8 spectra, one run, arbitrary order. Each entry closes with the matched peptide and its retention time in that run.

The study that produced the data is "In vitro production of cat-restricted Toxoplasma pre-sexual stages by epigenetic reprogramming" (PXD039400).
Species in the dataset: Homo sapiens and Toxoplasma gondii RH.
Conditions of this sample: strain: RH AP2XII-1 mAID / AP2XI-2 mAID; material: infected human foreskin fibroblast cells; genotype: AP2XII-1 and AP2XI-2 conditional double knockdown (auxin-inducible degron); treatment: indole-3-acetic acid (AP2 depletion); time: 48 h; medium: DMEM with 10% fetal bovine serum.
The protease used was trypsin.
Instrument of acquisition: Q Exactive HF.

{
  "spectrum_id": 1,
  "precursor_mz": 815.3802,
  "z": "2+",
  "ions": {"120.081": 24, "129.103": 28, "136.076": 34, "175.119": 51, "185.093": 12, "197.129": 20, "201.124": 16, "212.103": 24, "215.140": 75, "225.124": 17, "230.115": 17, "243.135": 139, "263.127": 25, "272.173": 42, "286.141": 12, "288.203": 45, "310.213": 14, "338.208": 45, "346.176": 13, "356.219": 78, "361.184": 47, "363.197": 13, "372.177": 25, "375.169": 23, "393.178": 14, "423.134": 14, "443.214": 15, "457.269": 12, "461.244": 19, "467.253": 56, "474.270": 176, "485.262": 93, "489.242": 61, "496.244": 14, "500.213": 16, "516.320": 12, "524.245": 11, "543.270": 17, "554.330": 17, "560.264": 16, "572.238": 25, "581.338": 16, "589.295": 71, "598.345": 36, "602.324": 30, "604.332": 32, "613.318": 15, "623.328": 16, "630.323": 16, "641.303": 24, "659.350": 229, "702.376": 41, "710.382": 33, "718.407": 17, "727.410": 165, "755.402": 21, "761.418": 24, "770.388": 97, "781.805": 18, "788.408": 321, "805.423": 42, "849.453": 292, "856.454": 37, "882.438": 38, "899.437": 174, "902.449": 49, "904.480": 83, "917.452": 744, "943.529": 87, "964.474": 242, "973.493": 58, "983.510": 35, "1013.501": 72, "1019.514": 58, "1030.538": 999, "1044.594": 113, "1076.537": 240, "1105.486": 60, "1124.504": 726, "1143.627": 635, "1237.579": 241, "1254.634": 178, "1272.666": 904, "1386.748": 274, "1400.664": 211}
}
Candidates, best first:
  QTYIC(+57.02)DFIDGLER - fairly confident, 90%
Matched peaks:
y1: 175.119
y4: 474.270
y5: 589.295
y6: 702.376
y7: 849.453
y8: 964.474
y9: 1124.504
y10: 1237.579
y11: 1400.664
b2: 230.115
b3: 393.178
b2-H2O: 212.103
b3-H2O: 375.169
b4-NH3: 489.242
internal-IDG: 286.141
internal-C(+57.02)DF: 423.134
imm F: 120.081
imm Y: 136.076
Likely also present: ELIELLEQGLQGER (2+, m/z 813.94): b2 243.135, b3 356.219, y3 361.184, b4 485.262, b5 598.345, y5 602.324, y6 659.350
Retention time: 247.2 min

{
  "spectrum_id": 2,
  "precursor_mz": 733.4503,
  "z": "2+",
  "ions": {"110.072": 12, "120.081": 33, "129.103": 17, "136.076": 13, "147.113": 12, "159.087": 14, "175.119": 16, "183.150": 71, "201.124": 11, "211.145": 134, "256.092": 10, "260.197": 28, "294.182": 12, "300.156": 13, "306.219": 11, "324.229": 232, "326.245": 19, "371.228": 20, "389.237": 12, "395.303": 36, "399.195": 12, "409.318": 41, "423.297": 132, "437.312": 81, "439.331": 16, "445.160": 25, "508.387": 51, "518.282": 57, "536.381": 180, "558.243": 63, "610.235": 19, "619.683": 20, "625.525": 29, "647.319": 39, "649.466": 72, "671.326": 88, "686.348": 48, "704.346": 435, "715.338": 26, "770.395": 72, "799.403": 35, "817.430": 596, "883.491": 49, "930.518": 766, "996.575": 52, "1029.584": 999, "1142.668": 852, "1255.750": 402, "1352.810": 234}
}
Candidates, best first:
  IPLLVILGEEELK - confident, 99%
Matched peaks:
y1: 147.113
y2: 260.197
y3: 389.237
y4: 518.282
y5: 647.319
y6: 704.346
y7: 817.430
y8: 930.518
y9: 1029.584
y10: 1142.668
y11: 1255.750
y12: 1352.810
b2: 211.145
b3: 324.229
b4: 437.312
b5: 536.381
b6: 649.466
y1-H2O: 129.103
y3-H2O: 371.228
b3-H2O: 306.219
a2: 183.150
a4: 409.318
a5: 508.387
internal-LGE: 300.156
internal-LLV: 326.245
internal-PLLV: 423.297
internal-LLVI: 439.331
internal-GEEE: 445.160
Retention time: 304.5 min

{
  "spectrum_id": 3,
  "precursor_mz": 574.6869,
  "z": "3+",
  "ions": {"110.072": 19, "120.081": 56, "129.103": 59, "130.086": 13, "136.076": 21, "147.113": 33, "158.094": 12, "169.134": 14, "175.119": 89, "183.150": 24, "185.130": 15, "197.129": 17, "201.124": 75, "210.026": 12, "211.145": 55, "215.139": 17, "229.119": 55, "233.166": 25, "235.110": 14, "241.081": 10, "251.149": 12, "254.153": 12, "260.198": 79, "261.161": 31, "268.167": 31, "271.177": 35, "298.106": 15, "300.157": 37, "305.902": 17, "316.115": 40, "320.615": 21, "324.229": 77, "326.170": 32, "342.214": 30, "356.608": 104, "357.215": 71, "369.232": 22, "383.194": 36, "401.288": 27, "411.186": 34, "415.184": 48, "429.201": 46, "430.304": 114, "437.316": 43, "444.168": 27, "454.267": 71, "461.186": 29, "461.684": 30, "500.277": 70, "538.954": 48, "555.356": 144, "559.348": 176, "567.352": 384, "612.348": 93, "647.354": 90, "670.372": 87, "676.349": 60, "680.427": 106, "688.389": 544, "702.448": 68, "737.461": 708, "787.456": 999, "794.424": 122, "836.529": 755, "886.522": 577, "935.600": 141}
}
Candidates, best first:
  KDPLILGVVVEEGILK - confident, 99%
Matched peaks:
y1: 147.113
y2: 260.198
y4: 430.304
y5: 559.348
y6: 688.389
y7: 787.456
y8: 886.522
b4: 454.267
b5: 567.352
b6: 680.427
b7: 737.461
b7++: 369.232
b8: 836.529
b9: 935.600
y1-H2O: 129.103
y1-NH3: 130.086
y6-H2O: 670.372
internal-PL-CO: 183.150
internal-VE-CO: 201.124
internal-PL: 211.145
internal-VE: 229.119
internal-EEG-H2O: 298.106
internal-EGI: 300.157
internal-EEG: 316.115
internal-PLI: 324.229
internal-DPL: 326.170
internal-VEEG: 415.184
internal-EEGI: 429.201
internal-PLIL: 437.316
Retention time: 264.7 min

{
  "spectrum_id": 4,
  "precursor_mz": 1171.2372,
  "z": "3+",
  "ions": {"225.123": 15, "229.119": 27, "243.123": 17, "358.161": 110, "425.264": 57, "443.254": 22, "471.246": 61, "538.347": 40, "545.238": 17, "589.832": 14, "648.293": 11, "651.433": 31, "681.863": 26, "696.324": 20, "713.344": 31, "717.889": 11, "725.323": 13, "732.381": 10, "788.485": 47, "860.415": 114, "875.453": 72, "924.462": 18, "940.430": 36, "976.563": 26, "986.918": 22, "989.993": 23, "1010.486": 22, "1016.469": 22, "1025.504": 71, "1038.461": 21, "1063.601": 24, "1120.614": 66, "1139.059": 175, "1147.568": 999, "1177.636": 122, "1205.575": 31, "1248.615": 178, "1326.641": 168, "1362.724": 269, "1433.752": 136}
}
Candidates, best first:
  (+42.01)-SLDIQNFGVSDPFANDTSQAGGAGGSSTHLIHIR - confident, 99%
Matched peaks:
y3: 425.264
y4: 538.347
y5: 651.433
y6: 788.485
y8: 976.563
y9: 1063.601
y10: 1120.614
y11: 1177.636
y14: 1362.724
y14++: 681.863
y15: 1433.752
y18++: 875.453
y20++: 989.993
y21++: 1025.504
y23++: 1147.568
y25++: 1248.615
y27++: 1326.641
b3: 358.161
b4: 471.246
b6: 713.344
b7: 860.415
y19-NH3++: 924.462
y23-NH3++: 1139.059
b2-H2O: 225.123
b6-NH3: 696.324
a4: 443.254
internal-LD: 229.119
internal-PFAND: 545.238
Retention time: 236.2 min

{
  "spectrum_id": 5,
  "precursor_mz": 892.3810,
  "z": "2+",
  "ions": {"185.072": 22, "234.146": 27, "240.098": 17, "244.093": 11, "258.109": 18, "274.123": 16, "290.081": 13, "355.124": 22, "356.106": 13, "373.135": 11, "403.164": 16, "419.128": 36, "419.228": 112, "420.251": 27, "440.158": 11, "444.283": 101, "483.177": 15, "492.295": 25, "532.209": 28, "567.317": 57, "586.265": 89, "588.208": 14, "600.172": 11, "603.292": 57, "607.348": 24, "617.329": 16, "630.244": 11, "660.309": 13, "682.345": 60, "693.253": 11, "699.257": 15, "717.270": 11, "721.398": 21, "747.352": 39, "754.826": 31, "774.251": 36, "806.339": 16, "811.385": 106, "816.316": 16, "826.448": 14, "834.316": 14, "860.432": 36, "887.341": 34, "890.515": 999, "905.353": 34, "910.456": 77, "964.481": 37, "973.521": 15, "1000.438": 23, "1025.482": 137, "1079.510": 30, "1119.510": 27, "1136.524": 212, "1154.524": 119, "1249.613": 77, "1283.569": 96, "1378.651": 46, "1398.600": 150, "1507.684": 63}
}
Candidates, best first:
  GAEQDEEDVEDFSVSK - confident, 99%
Matched peaks:
y2: 234.146
y4: 420.251
y5: 567.317
y6: 682.345
y7: 811.385
y8: 910.456
y9: 1025.482
y10: 1154.524
y11: 1283.569
y12: 1398.600
b3: 258.109
b6: 630.244
y10-H2O: 1136.524
y13-H2O++: 754.826
b3-H2O: 240.098
internal-EQD-H2O: 355.124
internal-EQD: 373.135
Retention time: 68.0 min

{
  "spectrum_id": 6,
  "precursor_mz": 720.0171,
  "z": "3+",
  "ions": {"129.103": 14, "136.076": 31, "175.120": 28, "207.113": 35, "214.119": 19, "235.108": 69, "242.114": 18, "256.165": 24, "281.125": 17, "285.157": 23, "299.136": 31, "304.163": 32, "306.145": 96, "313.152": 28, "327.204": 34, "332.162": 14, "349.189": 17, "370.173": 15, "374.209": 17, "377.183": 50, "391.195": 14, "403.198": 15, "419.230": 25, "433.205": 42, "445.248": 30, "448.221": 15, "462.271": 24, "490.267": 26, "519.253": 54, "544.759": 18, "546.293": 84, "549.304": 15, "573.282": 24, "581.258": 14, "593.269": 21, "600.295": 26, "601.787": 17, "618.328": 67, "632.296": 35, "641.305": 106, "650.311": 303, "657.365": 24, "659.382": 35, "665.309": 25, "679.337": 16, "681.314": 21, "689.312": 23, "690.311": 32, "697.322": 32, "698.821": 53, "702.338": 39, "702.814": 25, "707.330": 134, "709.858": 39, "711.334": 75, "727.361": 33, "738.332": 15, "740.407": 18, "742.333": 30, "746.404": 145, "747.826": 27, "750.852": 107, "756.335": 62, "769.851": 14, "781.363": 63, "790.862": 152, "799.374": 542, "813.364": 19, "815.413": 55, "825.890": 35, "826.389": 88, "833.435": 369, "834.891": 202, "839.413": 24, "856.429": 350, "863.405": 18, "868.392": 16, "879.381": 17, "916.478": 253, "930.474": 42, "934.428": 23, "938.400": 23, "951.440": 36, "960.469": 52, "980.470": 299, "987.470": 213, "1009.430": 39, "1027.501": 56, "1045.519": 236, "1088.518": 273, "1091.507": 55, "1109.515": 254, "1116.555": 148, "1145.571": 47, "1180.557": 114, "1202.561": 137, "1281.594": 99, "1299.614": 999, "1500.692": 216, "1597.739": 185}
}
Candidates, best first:
  YAAALAPSNPNTMHTVQSER - confident, 99%
Matched peaks:
y1: 175.120
y2: 304.163
y3: 391.195
y4: 519.253
y5: 618.328
y7: 856.429
y8: 987.470
y9: 1088.518
y9++: 544.759
y10: 1202.561
y10++: 601.787
y11: 1299.614
y11++: 650.311
y12++: 707.330
y13: 1500.692
y13++: 750.852
y14: 1597.739
y14++: 799.374
y15++: 834.891
b2: 235.108
b3: 306.145
b4: 377.183
b5: 490.267
y6-NH3: 702.338
y10-NH3++: 593.269
y11-H2O: 1281.594
y11-H2O++: 641.305
y12-NH3++: 698.821
y13-NH3++: 742.333
y14-NH3++: 790.862
y15-H2O++: 825.890
b14-H2O++: 711.334
a2: 207.113
a4: 349.189
a5: 462.271
internal-AAA: 214.119
internal-AAL: 256.165
internal-PSN-H2O: 281.125
internal-PSN: 299.136
internal-PNT: 313.152
internal-AAAL: 327.204
internal-APSN: 370.173
imm Y: 136.076
Likely also present: TGTAEM(+15.99)SSILEER (2+, m/z 720.34): y3 433.205, y4 546.293, y6 746.404, y7 833.435, y8 980.470, y9 1109.515, y10 1180.557
Retention time: 56.0 min

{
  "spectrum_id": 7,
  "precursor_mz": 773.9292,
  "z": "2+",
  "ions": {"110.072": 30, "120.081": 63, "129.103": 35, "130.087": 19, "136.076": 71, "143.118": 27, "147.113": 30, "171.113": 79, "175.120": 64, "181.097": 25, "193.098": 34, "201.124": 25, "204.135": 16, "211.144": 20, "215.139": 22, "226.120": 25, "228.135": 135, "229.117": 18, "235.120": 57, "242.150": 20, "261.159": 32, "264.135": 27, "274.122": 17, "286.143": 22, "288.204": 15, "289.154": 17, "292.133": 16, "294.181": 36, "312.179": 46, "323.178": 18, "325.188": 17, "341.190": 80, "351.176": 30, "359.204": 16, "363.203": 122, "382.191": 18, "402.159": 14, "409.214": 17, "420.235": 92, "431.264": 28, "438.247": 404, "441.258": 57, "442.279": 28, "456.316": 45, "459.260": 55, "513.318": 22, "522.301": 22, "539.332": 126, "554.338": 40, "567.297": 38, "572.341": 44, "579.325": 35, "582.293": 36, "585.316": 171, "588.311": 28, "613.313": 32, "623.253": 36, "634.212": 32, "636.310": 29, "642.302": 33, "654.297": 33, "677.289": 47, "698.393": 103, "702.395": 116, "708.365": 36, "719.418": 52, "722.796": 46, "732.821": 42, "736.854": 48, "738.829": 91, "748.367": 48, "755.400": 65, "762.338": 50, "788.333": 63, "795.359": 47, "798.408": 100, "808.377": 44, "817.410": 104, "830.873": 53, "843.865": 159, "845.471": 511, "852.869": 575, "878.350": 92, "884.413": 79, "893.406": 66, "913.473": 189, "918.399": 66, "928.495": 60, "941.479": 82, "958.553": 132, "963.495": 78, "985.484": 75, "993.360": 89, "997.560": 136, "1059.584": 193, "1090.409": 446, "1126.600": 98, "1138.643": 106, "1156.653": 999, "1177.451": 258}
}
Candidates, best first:
  VAGYPTIFLFPHGK - confident, 99%
Matched peaks:
y1: 147.113
y2: 204.135
y3: 341.190
y4: 438.247
y5: 585.316
y7: 845.471
y8: 958.553
y10: 1156.653
b2: 171.113
b3: 228.135
y1-H2O: 129.103
y1-NH3: 130.087
y4-H2O: 420.235
y10-H2O: 1138.643
a2: 143.118
internal-FPH: 382.191
internal-PTIF: 459.260
internal-PTIFL: 572.341
internal-PTIFLF: 719.418
imm H: 110.072
imm F: 120.081
imm Y: 136.076
Retention time: 196.2 min

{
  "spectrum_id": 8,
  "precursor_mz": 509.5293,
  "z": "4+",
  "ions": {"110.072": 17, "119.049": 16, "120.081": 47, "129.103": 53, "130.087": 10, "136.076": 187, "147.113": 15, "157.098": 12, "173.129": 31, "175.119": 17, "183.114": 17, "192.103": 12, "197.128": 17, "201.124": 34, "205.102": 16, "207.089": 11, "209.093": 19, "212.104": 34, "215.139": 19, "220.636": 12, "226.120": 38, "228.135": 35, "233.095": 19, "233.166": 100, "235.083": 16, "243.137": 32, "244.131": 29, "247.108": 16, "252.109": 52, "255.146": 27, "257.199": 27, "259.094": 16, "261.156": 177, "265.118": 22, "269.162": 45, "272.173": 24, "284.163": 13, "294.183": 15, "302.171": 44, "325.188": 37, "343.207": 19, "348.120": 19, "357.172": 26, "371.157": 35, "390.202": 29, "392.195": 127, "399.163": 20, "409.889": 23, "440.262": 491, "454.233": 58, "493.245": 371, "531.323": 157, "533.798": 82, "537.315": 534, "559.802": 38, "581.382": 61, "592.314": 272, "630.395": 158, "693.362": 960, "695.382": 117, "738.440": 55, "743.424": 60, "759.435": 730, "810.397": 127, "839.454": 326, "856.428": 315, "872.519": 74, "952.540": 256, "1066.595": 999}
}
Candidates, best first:
  KKPNLEELNIYTVTMNK - confident, 99%
Matched peaks:
y1: 147.113
y2: 261.156
y3: 392.195
y4: 493.245
y5: 592.314
y6: 693.362
y7: 856.428
b2: 257.199
b2++: 129.103
b5: 581.382
b7: 839.454
b8: 952.540
b9: 1066.595
b9++: 533.798
y1-NH3: 130.087
y2-NH3: 244.131
internal-TV-CO: 173.129
internal-TV-H2O: 183.114
internal-TV: 201.124
internal-TM-CO: 205.102
internal-PN: 212.104
internal-NL: 228.135
internal-TM: 233.095
internal-YT-H2O: 247.108
internal-EE: 259.094
internal-YT: 265.118
internal-TVT-H2O: 284.163
internal-TVT: 302.171
internal-PNL: 325.188
internal-PNLE: 454.233
imm Y: 136.076
Retention time: 131.2 min